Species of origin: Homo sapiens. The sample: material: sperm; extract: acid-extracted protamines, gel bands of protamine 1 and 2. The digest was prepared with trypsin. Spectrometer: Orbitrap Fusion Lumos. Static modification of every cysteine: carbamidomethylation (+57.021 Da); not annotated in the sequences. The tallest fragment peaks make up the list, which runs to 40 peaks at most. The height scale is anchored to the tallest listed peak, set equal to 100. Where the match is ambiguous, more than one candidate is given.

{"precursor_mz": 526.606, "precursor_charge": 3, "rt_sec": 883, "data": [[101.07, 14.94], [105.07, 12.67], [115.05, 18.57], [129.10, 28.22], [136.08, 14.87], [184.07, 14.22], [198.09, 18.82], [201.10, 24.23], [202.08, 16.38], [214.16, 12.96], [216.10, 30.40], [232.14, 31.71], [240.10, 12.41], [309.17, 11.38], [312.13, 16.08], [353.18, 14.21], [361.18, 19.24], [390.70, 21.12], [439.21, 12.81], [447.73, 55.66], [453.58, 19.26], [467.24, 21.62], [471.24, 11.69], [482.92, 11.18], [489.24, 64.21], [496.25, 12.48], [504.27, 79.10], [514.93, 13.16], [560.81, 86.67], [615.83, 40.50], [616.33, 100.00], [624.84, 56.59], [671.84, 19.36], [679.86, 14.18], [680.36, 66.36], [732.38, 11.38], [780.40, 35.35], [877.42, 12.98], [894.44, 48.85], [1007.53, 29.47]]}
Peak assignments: y2 +GR = 232.14, y3 +E = 361.18, y4 +Q = 489.24, y5++ +K = 309.17, y6 +Y = 780.40, y6++ = 390.70, y7 +N = 894.44, y7++ = 447.73, y8 +L = 1007.53, y8++ = 504.27, y9++ +L = 560.81, y10++ +Q = 624.84, y12++ +SQ = 732.38, b2 +GG = 115.05, b3 +S = 202.08, y4-H2O = 471.24, y7-NH3 = 877.42, y7-NH3++ = 439.21, y10-H2O++ = 615.83, y10-NH3++ = 616.33, y11-H2O++ = 679.86, y11-NH3++ = 680.36, b3-H2O = 184.07, b4-H2O = 312.13, int SQ-H2O = 198.09, int SQ = 216.10, immonium Q = 101.07, immonium Y = 136.08
Matches: {"GGSQQLLNYKQEGR": 0.99}
Mods: none | Elemental formula: C66H108N22O23 | Calculated mass: 1576.7958 Da | Explained intensity: 83% | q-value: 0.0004 | Source protein: Semenogelin-2 (SEMG2, Q02383) | Protein positions: 101-114 | Neutral mass: 1576.796 Da | Peptide ends: one end was not made by the enzyme | Order not fixed by the main ion series: G13-R14